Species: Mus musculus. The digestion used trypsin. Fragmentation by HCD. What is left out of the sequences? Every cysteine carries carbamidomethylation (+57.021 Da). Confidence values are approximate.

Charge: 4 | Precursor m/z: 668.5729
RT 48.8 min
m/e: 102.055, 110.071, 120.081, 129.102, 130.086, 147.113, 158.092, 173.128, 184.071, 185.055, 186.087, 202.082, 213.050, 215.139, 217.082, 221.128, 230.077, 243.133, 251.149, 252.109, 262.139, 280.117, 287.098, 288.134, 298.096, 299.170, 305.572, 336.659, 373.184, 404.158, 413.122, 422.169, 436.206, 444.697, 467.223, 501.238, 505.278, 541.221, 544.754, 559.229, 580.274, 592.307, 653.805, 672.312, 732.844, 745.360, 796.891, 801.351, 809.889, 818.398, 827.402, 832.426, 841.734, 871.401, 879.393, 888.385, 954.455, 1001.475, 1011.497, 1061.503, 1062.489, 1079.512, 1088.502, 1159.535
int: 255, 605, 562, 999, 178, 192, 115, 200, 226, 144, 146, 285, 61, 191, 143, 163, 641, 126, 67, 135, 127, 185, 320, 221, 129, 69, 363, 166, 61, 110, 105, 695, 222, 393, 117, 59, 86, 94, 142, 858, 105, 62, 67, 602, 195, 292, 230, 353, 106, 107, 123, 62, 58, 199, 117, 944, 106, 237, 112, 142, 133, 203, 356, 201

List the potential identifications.
NDGLNHLDSLKGTFASLSELHCDK 99%

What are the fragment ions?
129.10: y(1)-H2O
888.39: y(7)
559.23: y(4)
422.17: y(3)
230.08: b(2)
110.07: H immonium
672.31: y(5)
120.08: F immonium
444.70: y(7)(2+)
1088.50: y(9)
801.35: y(6)
287.10: b(3)
202.08: a(2)
102.06: E immonium
1001.48: y(8)
796.89: y(14)(2+)
436.21: y(11)(3+)
1079.51: b(10)
1159.54: y(10)
732.84: y(13)(2+)
147.11: y(1)
215.14: EL-CO internal
280.12: y(4)(2+)
130.09: y(1)-NH3
336.66: y(5)(2+)
217.08: SE internal
544.75: y(9)(2+)
1061.50: b(10)-H2O
252.11: NH internal
1062.49: b(10)-NH3
298.10: HC internal
262.14: y(2)
243.13: EL internal
827.40: b(16)-NH3(2+)
879.39: b(8)
467.22: SELH internal
404.16: y(3)-H2O
954.46: y(17)(2+)
413.12: HCD internal
580.27: y(10)(2+)
541.22: y(4)-H2O
653.81: y(11)(2+)
251.15: HL internal
213.05: b(2)-NH3
501.24: y(8)(2+)